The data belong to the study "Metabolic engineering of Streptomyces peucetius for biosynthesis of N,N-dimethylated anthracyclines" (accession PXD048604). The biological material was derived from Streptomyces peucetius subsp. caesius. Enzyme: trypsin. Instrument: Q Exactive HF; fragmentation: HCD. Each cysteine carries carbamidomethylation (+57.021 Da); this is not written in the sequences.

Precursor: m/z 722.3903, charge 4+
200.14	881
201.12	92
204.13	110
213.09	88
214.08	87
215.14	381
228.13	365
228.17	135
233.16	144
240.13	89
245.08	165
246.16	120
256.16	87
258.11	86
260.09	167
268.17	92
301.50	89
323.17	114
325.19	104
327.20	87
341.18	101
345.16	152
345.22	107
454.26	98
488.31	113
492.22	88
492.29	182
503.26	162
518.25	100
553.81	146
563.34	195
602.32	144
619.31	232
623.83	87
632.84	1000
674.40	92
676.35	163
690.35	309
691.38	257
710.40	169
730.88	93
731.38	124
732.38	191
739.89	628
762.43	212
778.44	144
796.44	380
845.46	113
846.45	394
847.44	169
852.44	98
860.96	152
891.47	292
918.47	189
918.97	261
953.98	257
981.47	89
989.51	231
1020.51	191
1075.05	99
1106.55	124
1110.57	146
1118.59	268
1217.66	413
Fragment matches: 215.14 -> b2; 228.13 -> int(VAG); 256.16 -> int(IAA); 258.11 -> int(AAD); 268.17 -> int(PVA); 325.19 -> int(PVAG); 341.18 -> int(GSPV); 454.26 -> b5-H2O; 553.81 -> y9²⁺; 623.83 -> y11-H2O²⁺; 632.84 -> y11²⁺; 690.35 -> y12²⁺; 710.40 -> y5; 730.88 -> y13-H2O²⁺; 731.38 -> y13-NH3²⁺; 739.89 -> y13²⁺; 778.44 -> b9-H2O; 796.44 -> y14²⁺; 852.44 -> y15-NH3²⁺; 860.96 -> y15²⁺; 891.47 -> y26³⁺; 918.47 -> y16²⁺; 918.97 -> y16²⁺+i; 953.98 -> y17²⁺; 989.51 -> y18²⁺
Candidate: TILGSPVAGIAADEIVDGTPAIDEIHRR
Chance of being right: 90%
Competing matches: none in contention
Theoretical neutral mass: 2885.5247 Da; Precursor mass error: +2.6 ppm; Share of listed intensity explained: 46%; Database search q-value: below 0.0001; Precursor neutral mass: 2885.532 Da
Likely co-fragmented peptide: FICALAPAATEEEAQAFVAR [z=3] - 246.16 -> y2; 345.22 -> y3; 492.22 -> b4; 492.29 -> y4; 676.35 -> b6; 762.43 -> y7; 1020.51 -> y9